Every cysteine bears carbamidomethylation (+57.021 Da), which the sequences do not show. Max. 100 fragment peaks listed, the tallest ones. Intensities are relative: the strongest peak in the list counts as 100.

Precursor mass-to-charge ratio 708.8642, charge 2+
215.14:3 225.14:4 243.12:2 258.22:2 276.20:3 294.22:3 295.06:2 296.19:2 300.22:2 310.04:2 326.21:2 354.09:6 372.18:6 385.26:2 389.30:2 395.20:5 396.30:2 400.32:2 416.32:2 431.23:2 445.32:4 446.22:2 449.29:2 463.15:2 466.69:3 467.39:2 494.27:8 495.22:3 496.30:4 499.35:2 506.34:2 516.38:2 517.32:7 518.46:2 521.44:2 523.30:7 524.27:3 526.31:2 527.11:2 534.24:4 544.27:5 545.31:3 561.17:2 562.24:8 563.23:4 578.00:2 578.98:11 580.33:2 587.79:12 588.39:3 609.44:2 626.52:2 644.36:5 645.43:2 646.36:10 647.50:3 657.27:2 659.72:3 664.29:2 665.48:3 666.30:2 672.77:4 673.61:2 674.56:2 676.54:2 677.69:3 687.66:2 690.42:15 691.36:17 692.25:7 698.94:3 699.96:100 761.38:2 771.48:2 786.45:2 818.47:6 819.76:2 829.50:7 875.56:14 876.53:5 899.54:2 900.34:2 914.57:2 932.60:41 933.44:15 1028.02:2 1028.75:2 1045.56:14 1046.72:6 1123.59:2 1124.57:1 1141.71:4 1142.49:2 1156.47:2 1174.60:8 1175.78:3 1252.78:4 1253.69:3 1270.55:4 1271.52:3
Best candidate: EIELGGGDEKIEK 0.99
Mods: none
Mass error: -0.4 ppm
Explained intensity: 60%
Cleavages seen: 11 of 12
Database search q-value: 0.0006
Source protein: Propionyl-CoA carboxylase beta chain (HNR31_000121, A0A7W0BYS4)
Residues: 17-29
Species: Thermaerobacillus caldiproteolyticus
Fragment annotation: 276.20 is y2, 389.30 is y3, 517.32 is y4, 646.36 is y5, 818.47 is y7, 875.56 is y8, 932.60 is y9, 1045.56 is y10, 523.30 is y10++, 1174.60 is y11, 587.79 is y11++, 644.36 is y12++, 243.12 is b2, 1141.71 is b11, 1270.55 is b12, 499.35 is y4-H2O, 578.98 is y11-H2O++, 225.14 is b2-H2O, 354.09 is b3-H2O, 1123.59 is b11-H2O, 562.24 is b11-H2O++, 215.14 is a2, 699.96 is precursor-H2O++, 518.46 is y4 13C, 647.50 is y5 13C, 876.53 is y8 13C, 933.44 is y9 13C, 1046.72 is y10 13C, 1175.78 is y11 13C, 1271.52 is b12 13C

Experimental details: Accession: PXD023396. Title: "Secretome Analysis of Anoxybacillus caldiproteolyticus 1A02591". Taxonomy: Thermaerobacillus caldiproteolyticus. The digesting enzyme was trypsin. The spectra come from LTQ Orbitrap Elite, and fragmentation was by CID. Fragment m/z values are accurate only to about 0.5.